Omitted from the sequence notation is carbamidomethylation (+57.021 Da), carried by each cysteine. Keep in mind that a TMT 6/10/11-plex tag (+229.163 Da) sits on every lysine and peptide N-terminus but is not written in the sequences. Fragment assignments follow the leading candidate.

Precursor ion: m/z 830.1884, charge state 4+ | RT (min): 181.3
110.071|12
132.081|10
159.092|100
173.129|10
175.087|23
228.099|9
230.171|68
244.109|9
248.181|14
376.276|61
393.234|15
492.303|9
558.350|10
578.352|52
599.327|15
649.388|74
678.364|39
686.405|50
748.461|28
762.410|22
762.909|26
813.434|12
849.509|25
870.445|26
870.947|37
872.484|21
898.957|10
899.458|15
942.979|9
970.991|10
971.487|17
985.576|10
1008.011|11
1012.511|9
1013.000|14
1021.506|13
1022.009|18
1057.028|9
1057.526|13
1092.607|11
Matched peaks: y1 (376.276), y2 (578.352), y3 (649.388), y4 (748.461), y5 (849.509), y7 (1092.607), b1 (393.234), b2 (492.303), b8^2 (599.327), b10^2 (678.364), b12^2 (762.410), b14^2 (870.445), b15^2 (898.957), b17^2 (970.991), b18^2 (1021.506), b19^2 (1057.028), b18-H2O^2 (1012.511), b18-NH3^2 (1013.000), internal GW (244.109), immonium W (159.092), cleaved tag (230.171), b12^2 isotope (762.909), b14^2 isotope (870.947), b15^2 isotope (899.458), b17^2 isotope (971.487), b18^2 isotope (1022.009), b19^2 isotope (1057.526)
Leading candidate: YVLTGRYDSAPATDGSGTALGWTVAW[Oxidation]K (prob. 0.90)
Chemical formula: C145[13C]8H231N35[15N]2O45 | Monoisotopic mass: 3316.7134 Da | Explained intensity: 79% | Backbone bonds with an ion: 16 of 26 | Protein's organism: Streptomyces avidinii | Stretches of unproven order: L3-D8, S9-A10, P11-A12, T13-D14, S16-G17, G21-W22

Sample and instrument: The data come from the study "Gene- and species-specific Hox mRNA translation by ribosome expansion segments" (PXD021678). The origin of the sample is Mus musculus. The study asks how a stem-loop in the 5' UTR of mouse Hoxa9 mRNA recruits ribosomes through rRNA expansion segment ES9S. RNA-protein complexes were pulled down with 4xS1m-aptamer fusion RNAs (Hoxa9 elements P3 and P4 in C3H/10T1/2 cell lysate; Hoxa9 IRES180 and an unrelated viral IRES in E11.5 embryo lysate) against an aptamer-only control, and quantified by TMT 6plex. Recorded for this sample: strain: C3H/10T1/2; material: cell lysate; extract: 4xS1m aptamer RNA pulldown, RNase A eluate. Cleavage enzyme: trypsin. Fragmentation: HCD; instrument: LTQ Orbitrap Elite.